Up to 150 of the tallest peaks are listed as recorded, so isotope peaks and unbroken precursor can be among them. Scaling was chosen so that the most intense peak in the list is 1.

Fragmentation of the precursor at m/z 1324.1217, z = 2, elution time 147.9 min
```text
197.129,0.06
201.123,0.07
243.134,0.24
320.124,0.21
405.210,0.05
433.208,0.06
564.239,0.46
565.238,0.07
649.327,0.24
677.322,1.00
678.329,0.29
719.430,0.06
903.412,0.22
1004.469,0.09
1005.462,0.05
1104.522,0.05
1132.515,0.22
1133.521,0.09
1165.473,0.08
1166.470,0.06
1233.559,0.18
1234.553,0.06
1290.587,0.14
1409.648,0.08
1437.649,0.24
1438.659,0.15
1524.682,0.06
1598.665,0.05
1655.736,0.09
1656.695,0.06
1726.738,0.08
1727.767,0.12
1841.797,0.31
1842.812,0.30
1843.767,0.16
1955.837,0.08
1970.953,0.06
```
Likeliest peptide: RDYELPETQTGFSMADLFGDIEL (very high, 99%)
PTMs: none; Formula: C117H175N27O41S; Monoisotopic mass: 2646.2159 Da; Mass error: +4.9 ppm; Intensity explained: 84%; Protein match: 30S ribosomal protein S1 (rpsA, A0AAX1K3H4); Organism: Streptococcus mutans; Neutral mass: 2646.229 Da
Ion assignments:
mz,ion
243.134,y2-H2O
320.124,int FGD
433.208,int DLFG
564.239,b4
565.238,b4 iso1
649.327,a5
677.322,b5
678.329,b5 iso1
903.412,b7
1004.469,b8
1104.522,a9
1132.515,b9
1133.521,b9 iso1
1233.559,b10
1234.553,b10 iso1
1290.587,b11
1437.649,b12
1438.659,b12 iso1
1524.682,b13
1655.736,b14
1726.738,b15
1727.767,y16-NH3
1841.797,b16
1842.812,b16 iso1

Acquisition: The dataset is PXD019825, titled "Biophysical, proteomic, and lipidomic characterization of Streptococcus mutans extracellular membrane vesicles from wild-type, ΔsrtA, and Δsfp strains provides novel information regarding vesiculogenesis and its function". Organism(s): Streptococcus mutans serotype C. The sample: material: cytoplasmic membrane; medium: Terleckyj defined medium; genotype: srtA deletion. The peptides result from digestion with trypsin. The data come from Q Exactive HF.